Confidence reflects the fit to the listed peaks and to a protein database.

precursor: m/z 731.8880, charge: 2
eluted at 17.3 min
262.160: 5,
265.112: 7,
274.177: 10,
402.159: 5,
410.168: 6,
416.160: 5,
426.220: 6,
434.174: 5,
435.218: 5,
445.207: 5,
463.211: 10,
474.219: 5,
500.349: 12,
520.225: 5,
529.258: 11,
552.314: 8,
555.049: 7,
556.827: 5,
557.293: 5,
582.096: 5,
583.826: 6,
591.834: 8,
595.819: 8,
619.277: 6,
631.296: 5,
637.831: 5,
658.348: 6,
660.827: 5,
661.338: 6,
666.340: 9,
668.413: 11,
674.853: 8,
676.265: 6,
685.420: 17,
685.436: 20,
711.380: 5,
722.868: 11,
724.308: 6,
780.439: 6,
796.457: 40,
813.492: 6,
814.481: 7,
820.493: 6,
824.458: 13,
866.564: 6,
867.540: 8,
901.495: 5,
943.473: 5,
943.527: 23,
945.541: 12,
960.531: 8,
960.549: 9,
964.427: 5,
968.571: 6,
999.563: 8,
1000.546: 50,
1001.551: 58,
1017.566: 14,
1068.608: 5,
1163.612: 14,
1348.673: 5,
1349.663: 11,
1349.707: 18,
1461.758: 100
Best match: no reliable match

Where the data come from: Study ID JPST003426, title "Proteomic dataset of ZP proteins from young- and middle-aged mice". The sample under study is from Mus musculus. Recorded for this sample: material: zona pellucida from MII oocytes. Digestion: trypsin.